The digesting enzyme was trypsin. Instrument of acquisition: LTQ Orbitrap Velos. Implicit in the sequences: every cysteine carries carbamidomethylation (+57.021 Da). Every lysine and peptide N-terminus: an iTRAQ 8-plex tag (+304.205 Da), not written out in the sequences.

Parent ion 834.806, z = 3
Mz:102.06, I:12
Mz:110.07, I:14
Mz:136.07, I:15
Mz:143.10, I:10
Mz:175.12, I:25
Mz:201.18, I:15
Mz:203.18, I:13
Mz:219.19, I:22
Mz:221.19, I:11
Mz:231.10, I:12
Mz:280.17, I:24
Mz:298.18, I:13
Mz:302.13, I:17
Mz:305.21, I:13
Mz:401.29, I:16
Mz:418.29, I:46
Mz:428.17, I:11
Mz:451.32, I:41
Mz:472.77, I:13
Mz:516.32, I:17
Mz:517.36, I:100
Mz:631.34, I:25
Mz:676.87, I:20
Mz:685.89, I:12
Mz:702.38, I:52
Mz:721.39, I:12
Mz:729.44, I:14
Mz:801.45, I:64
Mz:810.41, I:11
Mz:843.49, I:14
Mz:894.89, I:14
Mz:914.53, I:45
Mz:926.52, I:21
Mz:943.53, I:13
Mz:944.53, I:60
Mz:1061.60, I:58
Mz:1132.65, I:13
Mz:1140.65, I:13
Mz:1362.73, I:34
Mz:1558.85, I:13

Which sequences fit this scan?
IVPDNTPVTEAFLVADDILR
Probability: 90%

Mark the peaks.
175.12 y1, 401.29 y3, 516.32 y4, 631.34 y5, 702.38 y6, 801.45 y7, 914.53 y8, 1061.60 y9, 1132.65 y10, 1362.73 y12, 1558.85 y14, 418.29 b1, 517.36 b2, 729.44 b4, 843.49 b5, 944.53 b6, 1140.65 b8, 926.52 b6-H2O, 231.10 internal TE, 302.13 internal TEA, 428.17 internal PDNT, 102.06 imm(E)

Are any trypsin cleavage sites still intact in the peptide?
No missed sites.

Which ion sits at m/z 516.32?
mz=516.32; ion=y4; description=the last 4 residues (DILR), charge 1+

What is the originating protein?
Cell division protein FtsZ (PHATRDRAFT_56595, B7G5F6), residues 232 to 251.

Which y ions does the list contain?
y1, y3, y4, y5, y6, y7, y8, y9, y10, y12 and y14.